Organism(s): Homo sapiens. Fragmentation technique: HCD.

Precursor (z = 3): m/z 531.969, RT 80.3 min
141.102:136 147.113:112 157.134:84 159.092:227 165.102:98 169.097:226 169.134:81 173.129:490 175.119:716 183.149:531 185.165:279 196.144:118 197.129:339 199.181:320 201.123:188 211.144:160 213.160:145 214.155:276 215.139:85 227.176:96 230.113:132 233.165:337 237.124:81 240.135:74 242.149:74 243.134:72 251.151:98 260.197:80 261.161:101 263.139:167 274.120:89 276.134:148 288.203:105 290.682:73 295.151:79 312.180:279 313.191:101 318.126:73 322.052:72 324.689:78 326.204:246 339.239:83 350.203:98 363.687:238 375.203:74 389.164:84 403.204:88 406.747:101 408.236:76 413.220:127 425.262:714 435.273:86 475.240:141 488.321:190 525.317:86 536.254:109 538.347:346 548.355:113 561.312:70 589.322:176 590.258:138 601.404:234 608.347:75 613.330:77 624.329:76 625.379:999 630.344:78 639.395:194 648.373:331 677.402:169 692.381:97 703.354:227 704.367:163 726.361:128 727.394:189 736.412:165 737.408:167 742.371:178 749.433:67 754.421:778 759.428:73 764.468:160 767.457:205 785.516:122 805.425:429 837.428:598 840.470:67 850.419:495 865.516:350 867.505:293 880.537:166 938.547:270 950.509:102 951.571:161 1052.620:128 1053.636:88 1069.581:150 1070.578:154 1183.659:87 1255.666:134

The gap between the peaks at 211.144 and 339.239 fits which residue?
Taking the difference yields 128.095, in agreement with lysine (K), residue mass 128.095.

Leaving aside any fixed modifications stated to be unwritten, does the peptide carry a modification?
No, none to report.

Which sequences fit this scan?
PIKWMALESILHR
Posterior probability: 99%

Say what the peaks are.
immonium W 159.092; y1 175.119; a2 183.149; b2 211.144; y4-NH3 2+ 261.161; y2-NH3 295.151; y2 312.180; y5 2+ 313.191; b3 339.239; internal WMA 389.164; y3-NH3 408.236; y3 425.262; b4 525.317; y4 538.347; y5-NH3 608.347; y5 625.379; y11 2+ 692.381; b6 727.394; y6-H2O 736.412; y6 754.421; y7 867.505; y8 938.547; y9 1069.581; y9 iso1 1070.578; y10 1255.666

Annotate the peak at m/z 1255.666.
The m/z 1255.666 peak is y10, meaning the last 10 residues (WMALESILHR), charge 1+.

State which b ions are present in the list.
b2, b3, b4 and b6.

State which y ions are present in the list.
y1, y2, y3, y4, y5, y6, y7, y8, y9, y10 and y11.

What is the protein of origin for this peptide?
Epidermal growth factor receptor (EGFR, P00533), residues 877 to 889.